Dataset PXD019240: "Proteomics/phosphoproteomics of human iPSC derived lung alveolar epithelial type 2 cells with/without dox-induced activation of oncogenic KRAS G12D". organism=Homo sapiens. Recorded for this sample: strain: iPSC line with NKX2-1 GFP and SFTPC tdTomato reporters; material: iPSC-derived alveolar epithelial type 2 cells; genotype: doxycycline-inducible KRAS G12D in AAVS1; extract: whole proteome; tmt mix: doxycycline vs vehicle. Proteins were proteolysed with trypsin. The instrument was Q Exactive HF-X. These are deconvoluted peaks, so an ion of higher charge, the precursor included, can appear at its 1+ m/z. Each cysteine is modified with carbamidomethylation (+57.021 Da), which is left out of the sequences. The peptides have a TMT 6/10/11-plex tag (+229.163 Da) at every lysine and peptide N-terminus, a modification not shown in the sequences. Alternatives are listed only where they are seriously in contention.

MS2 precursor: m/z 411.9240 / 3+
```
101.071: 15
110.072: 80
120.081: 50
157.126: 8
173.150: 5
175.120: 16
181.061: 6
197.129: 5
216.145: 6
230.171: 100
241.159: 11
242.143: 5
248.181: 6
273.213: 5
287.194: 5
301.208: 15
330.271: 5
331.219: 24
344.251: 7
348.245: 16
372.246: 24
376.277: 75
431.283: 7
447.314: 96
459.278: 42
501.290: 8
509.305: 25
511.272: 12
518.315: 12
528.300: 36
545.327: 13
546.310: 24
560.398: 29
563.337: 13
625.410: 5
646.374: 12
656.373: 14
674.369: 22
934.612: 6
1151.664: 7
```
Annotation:
- 376.277: y1 +K
- 447.314: y2 +A
- 560.398: y3 +L
- 331.219: b1 +T
- 459.278: b2 +Q
- 546.310: b3 +S
- 674.369: b4 +Q
- 528.300: b3-H2O
- 431.283: a2
- 518.315: a3
- 646.374: a4
- 101.071: Imm-Q
- 230.171: tag ion
Sequence: TQSQLAK (confidence 99%)
Theoretical neutral mass: 1232.7494 Da | Explained intensity: 57% | Bond coverage: 6 of 6 | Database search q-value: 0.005 | Source protein: Glutaryl-CoA dehydrogenase, mitochondrial (GCDH, Q92947) | Location: 36-42 | Taxon: Homo sapiens | Order not shown by the fragments: none